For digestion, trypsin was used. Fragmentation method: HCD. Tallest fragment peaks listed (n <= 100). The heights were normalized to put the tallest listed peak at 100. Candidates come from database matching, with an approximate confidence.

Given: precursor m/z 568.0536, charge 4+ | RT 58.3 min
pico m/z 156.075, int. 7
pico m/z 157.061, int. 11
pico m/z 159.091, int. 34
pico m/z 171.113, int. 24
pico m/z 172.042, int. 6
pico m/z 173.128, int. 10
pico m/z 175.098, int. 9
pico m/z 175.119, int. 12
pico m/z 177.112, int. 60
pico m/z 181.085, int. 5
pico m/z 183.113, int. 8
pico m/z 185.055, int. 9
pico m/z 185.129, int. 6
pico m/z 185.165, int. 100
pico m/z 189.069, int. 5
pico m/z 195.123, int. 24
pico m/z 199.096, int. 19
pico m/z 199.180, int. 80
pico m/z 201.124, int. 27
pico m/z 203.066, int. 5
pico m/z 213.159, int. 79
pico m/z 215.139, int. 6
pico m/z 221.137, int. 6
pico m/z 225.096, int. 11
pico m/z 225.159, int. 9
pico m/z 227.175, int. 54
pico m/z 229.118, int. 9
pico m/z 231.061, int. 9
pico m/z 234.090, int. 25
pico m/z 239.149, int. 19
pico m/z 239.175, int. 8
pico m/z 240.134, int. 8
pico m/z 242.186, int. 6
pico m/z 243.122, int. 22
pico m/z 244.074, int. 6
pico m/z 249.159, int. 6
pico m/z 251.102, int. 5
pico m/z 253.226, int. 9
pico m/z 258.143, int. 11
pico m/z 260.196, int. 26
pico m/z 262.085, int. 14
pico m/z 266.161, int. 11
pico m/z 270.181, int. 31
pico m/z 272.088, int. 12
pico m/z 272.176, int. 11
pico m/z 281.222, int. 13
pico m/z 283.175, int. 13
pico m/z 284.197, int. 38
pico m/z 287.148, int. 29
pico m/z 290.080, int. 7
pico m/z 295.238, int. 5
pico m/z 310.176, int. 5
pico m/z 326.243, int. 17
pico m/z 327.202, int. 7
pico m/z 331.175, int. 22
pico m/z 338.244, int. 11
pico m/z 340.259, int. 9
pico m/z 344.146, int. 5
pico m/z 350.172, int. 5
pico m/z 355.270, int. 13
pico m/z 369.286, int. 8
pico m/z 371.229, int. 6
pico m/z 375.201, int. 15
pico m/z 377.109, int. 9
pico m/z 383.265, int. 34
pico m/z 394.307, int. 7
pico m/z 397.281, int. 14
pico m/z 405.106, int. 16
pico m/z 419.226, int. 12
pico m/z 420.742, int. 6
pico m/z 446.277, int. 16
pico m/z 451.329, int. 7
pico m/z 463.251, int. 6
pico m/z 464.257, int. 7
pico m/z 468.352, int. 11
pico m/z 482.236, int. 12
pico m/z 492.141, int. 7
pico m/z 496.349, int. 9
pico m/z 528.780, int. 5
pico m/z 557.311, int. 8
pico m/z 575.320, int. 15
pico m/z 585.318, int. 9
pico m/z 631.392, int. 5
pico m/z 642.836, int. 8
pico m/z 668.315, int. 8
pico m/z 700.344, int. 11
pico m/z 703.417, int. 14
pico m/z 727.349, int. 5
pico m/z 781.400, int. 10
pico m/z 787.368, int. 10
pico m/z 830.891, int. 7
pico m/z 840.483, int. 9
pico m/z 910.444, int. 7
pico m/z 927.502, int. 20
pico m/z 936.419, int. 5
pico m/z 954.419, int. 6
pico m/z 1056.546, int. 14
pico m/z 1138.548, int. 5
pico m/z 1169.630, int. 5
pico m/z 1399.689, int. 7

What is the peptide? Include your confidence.
VLLLGLSC[Propionamide]DDLESHKEWIK
Chance of being right: 90%

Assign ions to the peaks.
  260.196 y2
  446.277 y3
  575.320 y4
  703.417 y5
  840.483 y6
  420.742 y6++
  927.502 y7
  464.257 y7++
  1056.546 y8
  528.780 y8++
  1169.630 y9
  585.318 y9++
  642.836 y10++
  1399.689 y11
  700.344 y11++
  787.368 y12++
  830.891 y13++
  213.159 b2
  326.243 b3
  496.349 b5
  242.186 y2-H2O
  557.311 y4-H2O
  185.165 a2
  468.352 a5
  240.134 internal GLS-H2O
  258.143 internal GLS
  284.197 internal LLG
  340.259 internal LLL
  344.146 internal DDL
  371.229 internal LGLS
  397.281 internal LLLG
  405.106 internal C[Propionamide]DD
  482.236 internal ESHK
  492.141 internal SC[Propionamide]DD
  159.091 imm(W)

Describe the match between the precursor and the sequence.
The calculated m/z is 568.0529, so the error is +1.3 ppm.

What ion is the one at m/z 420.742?
That's y6++ at m/z 420.742, in other words the last 6 residues (HKEWIK), charge 2+.

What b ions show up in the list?
b2, b3 and b5.

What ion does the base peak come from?
The signal at m/z 185.165 corresponds to a2, namely the first 2 residues (VL), charge 1+, minus CO.